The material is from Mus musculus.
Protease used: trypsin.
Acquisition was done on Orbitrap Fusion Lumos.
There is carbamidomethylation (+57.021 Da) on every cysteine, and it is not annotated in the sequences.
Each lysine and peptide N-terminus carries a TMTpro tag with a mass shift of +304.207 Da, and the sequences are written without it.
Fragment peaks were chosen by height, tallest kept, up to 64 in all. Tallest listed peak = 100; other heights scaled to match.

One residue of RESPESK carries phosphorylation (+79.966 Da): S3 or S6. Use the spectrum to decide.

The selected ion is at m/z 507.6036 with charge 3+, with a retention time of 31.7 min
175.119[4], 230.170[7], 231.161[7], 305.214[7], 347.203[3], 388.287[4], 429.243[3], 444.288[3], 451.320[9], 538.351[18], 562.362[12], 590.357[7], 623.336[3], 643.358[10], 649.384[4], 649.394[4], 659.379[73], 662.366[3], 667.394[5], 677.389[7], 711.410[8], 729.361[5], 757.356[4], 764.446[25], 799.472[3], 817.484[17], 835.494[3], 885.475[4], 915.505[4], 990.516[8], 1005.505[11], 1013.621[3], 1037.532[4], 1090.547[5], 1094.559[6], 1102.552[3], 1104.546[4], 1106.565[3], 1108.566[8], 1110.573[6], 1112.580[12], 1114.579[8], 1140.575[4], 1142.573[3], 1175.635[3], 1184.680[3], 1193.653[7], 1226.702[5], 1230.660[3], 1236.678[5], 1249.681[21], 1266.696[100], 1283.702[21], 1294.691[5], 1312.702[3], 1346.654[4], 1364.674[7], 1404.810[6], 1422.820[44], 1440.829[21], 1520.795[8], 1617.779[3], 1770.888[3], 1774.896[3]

The modified residue is S3: RES(ph)PESK. Compatible with y2 at 538.351, y3 at 667.394 and y4 at 764.446: S3. Not compatible: S6.

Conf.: 99%
Explained peaks:
231.161: b1^2+
305.214: cleaved tag
451.320: y1
538.351: y2
562.362: a2
590.357: b2
649.384: y3-H2O
659.379: b3-H3PO4
667.394: y3
729.361: a3
757.356: b3
764.446: y4
885.475: b5-H3PO4
1520.795: parent